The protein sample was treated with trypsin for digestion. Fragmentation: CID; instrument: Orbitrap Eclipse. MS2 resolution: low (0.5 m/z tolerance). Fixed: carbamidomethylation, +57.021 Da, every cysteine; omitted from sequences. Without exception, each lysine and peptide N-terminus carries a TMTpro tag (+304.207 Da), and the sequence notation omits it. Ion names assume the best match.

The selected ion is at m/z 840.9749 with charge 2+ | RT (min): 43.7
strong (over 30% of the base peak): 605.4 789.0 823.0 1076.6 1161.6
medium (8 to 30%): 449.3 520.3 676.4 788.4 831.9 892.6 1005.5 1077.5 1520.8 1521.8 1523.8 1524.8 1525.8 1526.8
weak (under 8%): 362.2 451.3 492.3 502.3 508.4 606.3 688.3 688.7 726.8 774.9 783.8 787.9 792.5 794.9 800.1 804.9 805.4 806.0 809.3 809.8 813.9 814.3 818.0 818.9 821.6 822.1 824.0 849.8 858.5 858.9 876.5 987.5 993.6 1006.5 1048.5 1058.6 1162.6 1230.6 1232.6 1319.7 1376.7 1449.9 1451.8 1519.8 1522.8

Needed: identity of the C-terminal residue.
K, lysine.

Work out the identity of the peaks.
b1 = 362.2, b2 = 449.3, y1 = 451.3, a3 = 492.3, b3-H2O = 502.3, y2 = 508.4, b3 = 520.3, y3 = 605.4, y3 isotope = 606.3, y4 = 676.4, b5 = 688.3, y5-NH3 = 788.4, y5 = 805.4, prec-H2O++ = 831.9, b7-H2O = 858.5, b7 = 876.5, y6 = 892.6, b8-H2O = 987.5, y7 = 993.6, b8 = 1005.5, b8 isotope = 1006.5, a9 = 1048.5, b9-H2O = 1058.6, b9 = 1076.6, b9 isotope = 1077.5, y9 = 1161.6, y9 isotope = 1162.6, b11 = 1230.6, y10 = 1232.6, y11 = 1319.7

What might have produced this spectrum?
GSAPATSEAPGK, probability 99%